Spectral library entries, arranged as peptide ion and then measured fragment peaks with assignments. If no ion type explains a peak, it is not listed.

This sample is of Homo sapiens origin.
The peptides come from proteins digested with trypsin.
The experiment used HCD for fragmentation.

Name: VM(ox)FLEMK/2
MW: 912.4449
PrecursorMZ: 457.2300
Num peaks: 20
120.082 25 immonium F
129.103 48 y1-H2O+
130.087 28 y1-NH3+
147.114 41 y1+
183.115 27 b2-CH4SO+
247.113 25 b2+
260.145 5 y2-H2O+
278.154 72 y2+
372.193 5 internal FLE-H2O
389.187 27 y3-H2O+
390.204 46 internal FLE
394.183 15 b3+
407.197 21 y3+
408.198 24 internal M(ox)FL
425.232 14 parent-CH4SO++
520.282 24 y4+
572.310 8 b5-CH4SO+
667.353 100 y5+
750.393 42 y6-CH4SO+
814.388 37 y6+
P(correct): 90%

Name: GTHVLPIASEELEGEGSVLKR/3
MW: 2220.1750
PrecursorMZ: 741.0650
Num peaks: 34
110.071 14 immonium H
175.119 20 y1+
183.149 37 internal LP-CO
211.144 25 internal LP
217.082 10 internal SE
278.124 12 b3-H2O+
282.181 23 internal PIA
296.135 56 b3+
346.124 13 internal SEE
367.207 12 a4+
395.202 56 b4+
416.296 12 y3+
423.246 11 y8++
494.265 10 b10-H2O++
508.289 56 b5+
544.309 12 y10++
567.792 12 b11++
627.300 17 internal PIASEE
659.418 40 y6+
688.377 23 y19+++
718.425 11 b7+
752.383 12 y14++
788.461 14 y7+
789.466 23 b8+
845.482 79 y8+
857.453 100 y16++
913.995 59 y17++
963.528 22 y18++
974.526 60 y9+
1005.538 10 b10+
1087.607 22 y10+
1134.579 27 b11+
1216.641 14 y11+
1432.718 10 y13+
P(correct): 99%

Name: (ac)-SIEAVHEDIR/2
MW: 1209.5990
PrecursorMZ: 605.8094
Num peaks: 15
102.055 15 a1+
110.072 21 immonium H
175.119 30 y1+
215.139 87 a2+
225.125 25 b2-H2O+
243.137 20 b2+
288.203 54 y2+
372.180 26 b3+
420.225 15 y7++
443.215 9 b4+
532.286 11 y9-H2O++
596.805 100 parent-H2O++
669.333 49 y5+
839.439 34 y7+
968.484 62 y8+
P(correct): 98%

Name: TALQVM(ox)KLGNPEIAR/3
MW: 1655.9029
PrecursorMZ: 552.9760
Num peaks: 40
145.097 63 a2+
157.133 7 internal AL-CO
173.092 66 b2+
175.119 15 y1+
185.129 3 internal AL
199.109 6 internal PE-CO
227.102 6 internal PE
242.150 33 internal LQ
246.156 8 y2+
247.111 7 internal VM(ox)
268.166 3 b3-H2O+
276.138 10 internal M(ox)K
286.177 15 b3+
293.172 37 y5++
313.188 3 internal ALQ
341.219 8 internal LQV
359.240 23 y3+
396.225 3 b4-H2O+
414.235 6 b4+
470.272 3 y4-H2O+
488.287 20 y4+
499.295 19 y9++
540.814 7 y10-CH4SO++
572.810 29 y10++
585.336 100 y5+
590.346 22 y11-CH4SO++
622.346 46 y11++
654.373 13 y12-CH4SO++
677.369 21 y12-H2O++
677.866 33 y12-NH3++
686.374 16 y12++
699.378 14 y6+
710.918 11 y13-CH4SO++
742.910 17 y13++
756.400 85 y7+
869.483 55 y8+
997.580 31 y9+
1080.612 10 y10-CH4SO+
1144.625 4 y10+
1179.683 3 y11-CH4SO+
P(correct): 99%